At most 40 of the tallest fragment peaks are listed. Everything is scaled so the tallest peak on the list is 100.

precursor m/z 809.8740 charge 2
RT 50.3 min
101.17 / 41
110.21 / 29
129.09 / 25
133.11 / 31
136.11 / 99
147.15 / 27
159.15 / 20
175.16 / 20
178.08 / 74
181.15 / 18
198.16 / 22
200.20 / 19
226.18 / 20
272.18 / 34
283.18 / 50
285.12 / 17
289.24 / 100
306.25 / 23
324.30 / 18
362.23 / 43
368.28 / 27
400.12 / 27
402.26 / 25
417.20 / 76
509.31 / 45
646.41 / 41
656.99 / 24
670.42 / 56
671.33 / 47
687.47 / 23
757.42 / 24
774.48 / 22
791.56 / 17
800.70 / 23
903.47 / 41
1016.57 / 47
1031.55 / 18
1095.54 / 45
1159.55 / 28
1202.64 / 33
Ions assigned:
m/z 147.15: y(1)+
m/z 362.23: y(4)+
m/z 509.31: y(5)+
m/z 646.41: y(6)+
m/z 774.48: y(7)+
m/z 903.47: y(8)+
m/z 1016.57: y(9)+
m/z 1202.64: y(10)+
m/z 289.24: b(2)+
m/z 417.20: b(3)+
m/z 129.09: y(1)-H2O+
m/z 200.20: y(2)-H2O+
m/z 757.42: y(7)-NH3+
m/z 656.99: y(11)-H2O++
m/z 272.18: b(2)-NH3+
m/z 400.12: b(3)-NH3+
m/z 133.11: a(1)+
m/z 800.70: precursor-H2O++
m/z 110.21: immonium H
m/z 159.15: immonium W
Interpretation: C(cam)QQWLEQHFGSAK
Chance of being right: 99%
Could also be: none close
Formula: C71H103N21O21S
Matched intensity: 51%
Observed mass: 1617.733 Da
Order not shown by the fragments: C1-Q2, G10-A12

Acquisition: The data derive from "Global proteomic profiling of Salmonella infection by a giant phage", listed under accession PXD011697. Biological source: Salmonella phage SPN3US. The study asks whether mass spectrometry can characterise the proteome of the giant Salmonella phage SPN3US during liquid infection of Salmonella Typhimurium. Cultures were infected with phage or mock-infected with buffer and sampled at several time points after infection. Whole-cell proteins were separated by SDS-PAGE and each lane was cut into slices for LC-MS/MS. Cleavage enzyme: trypsin. The spectra were recorded on Orbitrap Fusion Lumos. Fragment m/z values are accurate only to about 0.5.